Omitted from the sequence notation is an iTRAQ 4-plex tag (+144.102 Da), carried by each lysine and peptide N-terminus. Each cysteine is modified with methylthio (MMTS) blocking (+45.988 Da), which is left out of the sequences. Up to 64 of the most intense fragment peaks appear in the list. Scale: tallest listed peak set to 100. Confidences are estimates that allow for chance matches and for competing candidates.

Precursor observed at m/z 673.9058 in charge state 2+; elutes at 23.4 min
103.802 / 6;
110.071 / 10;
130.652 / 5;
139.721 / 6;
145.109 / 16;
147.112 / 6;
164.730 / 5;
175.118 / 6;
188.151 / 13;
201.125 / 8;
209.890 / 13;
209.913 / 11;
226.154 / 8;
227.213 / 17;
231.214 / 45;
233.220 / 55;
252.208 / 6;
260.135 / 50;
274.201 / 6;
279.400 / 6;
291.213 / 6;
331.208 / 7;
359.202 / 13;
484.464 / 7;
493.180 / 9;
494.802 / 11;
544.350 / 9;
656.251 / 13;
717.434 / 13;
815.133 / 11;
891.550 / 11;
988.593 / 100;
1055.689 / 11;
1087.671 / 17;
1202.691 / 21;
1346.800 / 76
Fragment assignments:
| m/z | ion |
|---|---|
| 145.109 | intact tag |
| 175.118 | y1 |
| 260.135 | b1 |
| 331.208 | a2 |
| 359.202 | b2 |
| 494.802 | y7++ |
| 891.550 | y6 |
| 988.593 | y7 |
| 1087.671 | y8 |
| 1346.800 | precursor |
What it could be:
  DVPAYLKPR: high, 95%
PTMs: only the fixed ones
Cleavages seen: 4 of 8
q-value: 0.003
Neutral mass: 1345.797 Da
Residues whose order the peaks leave open: A4-P8

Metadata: Organisms in this study: Triticum aestivum and Triticum turgidum subsp. durum. Experimental condition: material: wholemeal flour (grain); extract: total extractable protein (50% 1-propanol, Tris-HCl, DTT), tryptic peptides; itraq mix: control cultivar (114, 116) and ATI-silenced line (115, 117). Peptides were generated by digestion with trypsin. The mass spectrometer was Q Exactive HF.